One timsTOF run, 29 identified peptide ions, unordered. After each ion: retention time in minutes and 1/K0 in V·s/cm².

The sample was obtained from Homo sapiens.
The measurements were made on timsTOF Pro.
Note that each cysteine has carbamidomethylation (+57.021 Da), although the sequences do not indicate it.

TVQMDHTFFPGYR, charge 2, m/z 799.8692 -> 1/K0 1.051, RT 54.3 min
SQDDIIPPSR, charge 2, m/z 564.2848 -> 1/K0 0.860, RT 34.0 min
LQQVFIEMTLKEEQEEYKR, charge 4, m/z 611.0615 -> 1/K0 0.870, RT 62.4 min
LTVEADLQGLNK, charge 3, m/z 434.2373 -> 1/K0 0.768, RT 54.5 min
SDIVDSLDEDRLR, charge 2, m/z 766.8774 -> 1/K0 1.046, RT 53.2 min
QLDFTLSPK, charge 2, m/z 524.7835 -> 1/K0 0.889, RT 55.1 min
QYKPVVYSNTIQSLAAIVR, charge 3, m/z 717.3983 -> 1/K0 0.893, RT 78.0 min
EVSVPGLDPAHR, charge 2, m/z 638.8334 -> 1/K0 0.954, RT 42.6 min
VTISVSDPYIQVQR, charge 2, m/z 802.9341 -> 1/K0 1.064, RT 63.6 min
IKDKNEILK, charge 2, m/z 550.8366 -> 1/K0 0.883, RT 13.7 min
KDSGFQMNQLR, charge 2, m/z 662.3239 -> 1/K0 0.935, RT 33.9 min
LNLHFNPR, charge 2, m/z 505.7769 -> 1/K0 0.870, RT 37.8 min
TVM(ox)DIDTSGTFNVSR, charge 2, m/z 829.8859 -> 1/K0 1.055, RT 49.4 min
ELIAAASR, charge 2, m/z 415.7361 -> 1/K0 0.792, RT 22.9 min
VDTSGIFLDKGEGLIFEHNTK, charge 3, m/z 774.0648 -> 1/K0 1.055, RT 69.9 min
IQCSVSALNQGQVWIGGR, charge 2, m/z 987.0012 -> 1/K0 1.154, RT 63.7 min
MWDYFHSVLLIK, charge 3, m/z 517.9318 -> 1/K0 0.844, RT 85.5 min
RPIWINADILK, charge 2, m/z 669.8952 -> 1/K0 1.003, RT 63.3 min
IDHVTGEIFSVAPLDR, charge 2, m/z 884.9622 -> 1/K0 1.117, RT 68.0 min
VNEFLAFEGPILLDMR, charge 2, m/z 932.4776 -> 1/K0 1.122, RT 102.9 min
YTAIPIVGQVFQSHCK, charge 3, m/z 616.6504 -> 1/K0 0.955, RT 71.5 min
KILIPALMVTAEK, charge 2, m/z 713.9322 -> 1/K0 1.012, RT 66.4 min
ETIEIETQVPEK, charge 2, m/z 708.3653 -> 1/K0 1.001, RT 47.3 min
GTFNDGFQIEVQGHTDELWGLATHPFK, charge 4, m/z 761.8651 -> 1/K0 0.964, RT 88.4 min
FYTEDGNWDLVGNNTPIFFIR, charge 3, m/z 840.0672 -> 1/K0 0.947, RT 102.2 min
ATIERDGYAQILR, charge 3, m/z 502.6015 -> 1/K0 0.790, RT 45.2 min
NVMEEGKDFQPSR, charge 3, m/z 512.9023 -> 1/K0 0.802, RT 33.5 min
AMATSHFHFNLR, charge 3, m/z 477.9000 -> 1/K0 0.815, RT 41.2 min
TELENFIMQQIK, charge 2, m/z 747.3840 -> 1/K0 1.015, RT 80.3 min